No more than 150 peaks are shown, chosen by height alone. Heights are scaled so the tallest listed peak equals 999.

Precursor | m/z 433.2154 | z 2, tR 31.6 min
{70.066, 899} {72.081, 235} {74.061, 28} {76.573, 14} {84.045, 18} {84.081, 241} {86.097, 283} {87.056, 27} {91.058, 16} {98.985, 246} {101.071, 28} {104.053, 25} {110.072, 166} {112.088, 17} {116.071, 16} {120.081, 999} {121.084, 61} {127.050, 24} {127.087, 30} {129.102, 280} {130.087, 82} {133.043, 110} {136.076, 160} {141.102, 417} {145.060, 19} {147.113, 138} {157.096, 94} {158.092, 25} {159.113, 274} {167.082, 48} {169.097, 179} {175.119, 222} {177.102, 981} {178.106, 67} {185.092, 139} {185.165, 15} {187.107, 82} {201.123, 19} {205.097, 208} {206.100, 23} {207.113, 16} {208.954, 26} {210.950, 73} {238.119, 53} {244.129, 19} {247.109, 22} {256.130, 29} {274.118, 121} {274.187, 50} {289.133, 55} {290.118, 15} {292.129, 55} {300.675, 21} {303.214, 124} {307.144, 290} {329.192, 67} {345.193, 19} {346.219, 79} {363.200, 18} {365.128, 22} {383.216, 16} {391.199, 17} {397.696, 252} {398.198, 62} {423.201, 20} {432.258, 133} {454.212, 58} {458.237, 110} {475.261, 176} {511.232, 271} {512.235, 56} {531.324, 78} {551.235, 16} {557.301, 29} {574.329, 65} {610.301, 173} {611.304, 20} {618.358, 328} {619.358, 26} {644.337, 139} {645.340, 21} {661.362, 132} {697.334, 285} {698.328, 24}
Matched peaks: 120.081 -> F immonium, 177.102 -> GF-CO internal, 70.066 -> P immonium, 141.102 -> a2+, 307.144 -> y2+, 697.334 -> y6+, 129.102 -> y1-H2O+, 159.113 -> SV-CO internal, 511.232 -> y4+, 397.696 -> y7++, 84.081 -> K-NH3 immonium, 72.081 -> V immonium, 205.097 -> GF internal, 169.097 -> b2+, 610.301 -> y5+, 185.092 -> PS internal, 147.113 -> y1+, 133.043 -> C(cam) immonium, 157.096 -> VG internal, 187.107 -> SV internal, 130.087 -> y1-NH3+, 178.106 -> GF-CO internal M+1, 398.198 -> y7++ M+1, 121.084 -> F immonium M+1, 454.212 -> y3+, 512.235 -> y4+ M+1, 289.133 -> y2-H2O+, 238.119 -> b3-H2O+, 167.082 -> PS-H2O internal, 256.130 -> b3+, 206.100 -> GF internal M+1, 365.128 -> GFC(+57.02) internal, 611.304 -> y5+ M+1, 244.129 -> SVG internal, 391.199 -> SVGF internal, 290.118 -> y2-NH3+
Rank 1: APSVGFC(+57.02)K
How sure: high
Molecular formula: C38H60N10O11S
Monoisotopic mass: 864.4164 Da
Error: -0.1 ppm
Share of listed intensity explained: 68%
Bond coverage: 7 of 7
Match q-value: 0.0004
From protein: Uncharacterized protein (DPMN_141962, A0A9D4JI70)
Protein positions: 111-118
Taxon: Dreissena polymorpha
Observed mass: 864.416 Da

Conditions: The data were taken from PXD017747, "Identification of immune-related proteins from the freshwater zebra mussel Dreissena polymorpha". Sample organism: Dreissena polymorpha. The peptides result from digestion with trypsin. Spectrometer: Q Exactive HF.